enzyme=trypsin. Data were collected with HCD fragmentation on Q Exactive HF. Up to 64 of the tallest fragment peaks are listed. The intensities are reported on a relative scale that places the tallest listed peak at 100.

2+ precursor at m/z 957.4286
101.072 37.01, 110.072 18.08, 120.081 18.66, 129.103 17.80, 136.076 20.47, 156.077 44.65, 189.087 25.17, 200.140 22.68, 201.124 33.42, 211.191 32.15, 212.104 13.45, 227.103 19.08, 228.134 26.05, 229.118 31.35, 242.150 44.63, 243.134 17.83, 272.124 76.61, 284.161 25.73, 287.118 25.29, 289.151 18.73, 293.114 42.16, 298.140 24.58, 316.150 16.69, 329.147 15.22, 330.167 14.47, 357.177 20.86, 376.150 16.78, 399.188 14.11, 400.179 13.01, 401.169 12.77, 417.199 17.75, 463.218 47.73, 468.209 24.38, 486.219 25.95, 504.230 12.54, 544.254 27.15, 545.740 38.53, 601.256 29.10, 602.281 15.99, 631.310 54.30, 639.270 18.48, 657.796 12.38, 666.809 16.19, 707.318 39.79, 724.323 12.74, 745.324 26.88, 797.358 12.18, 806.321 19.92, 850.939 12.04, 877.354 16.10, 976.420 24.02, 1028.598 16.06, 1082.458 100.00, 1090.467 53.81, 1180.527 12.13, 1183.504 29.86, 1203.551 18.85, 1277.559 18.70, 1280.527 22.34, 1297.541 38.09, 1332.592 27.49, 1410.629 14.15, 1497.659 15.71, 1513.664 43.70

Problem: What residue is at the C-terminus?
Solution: Histidine, i.e. H.

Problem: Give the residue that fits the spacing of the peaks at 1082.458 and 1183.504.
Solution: Spacing 101.046 -> threonine (T), residue mass 101.048.

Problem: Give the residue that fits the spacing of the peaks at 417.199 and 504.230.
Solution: That is a gap of 87.031, so it matches serine (S) (residue mass 87.032).

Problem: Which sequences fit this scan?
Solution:
#1 STIDSLNTPYDYGSIMH (strong, 90%)

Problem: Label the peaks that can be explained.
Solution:
  156.08 y1
  287.12 y2
  544.25 y5
  707.32 y6
  1082.46 y9
  1183.50 y10
  1297.54 y11
  1410.63 y12
  1497.66 y13
  189.09 b2
  417.20 b4
  504.23 b5
  1280.53 y11-NH3
  284.16 b3-H2O
  399.19 b4-H2O
  486.22 b5-H2O
  298.14 int(IDS-H2O)
  316.15 int(IDS)
  330.17 int(TID)
  376.15 int(PYD)
  110.07 immonium H
  136.08 immonium Y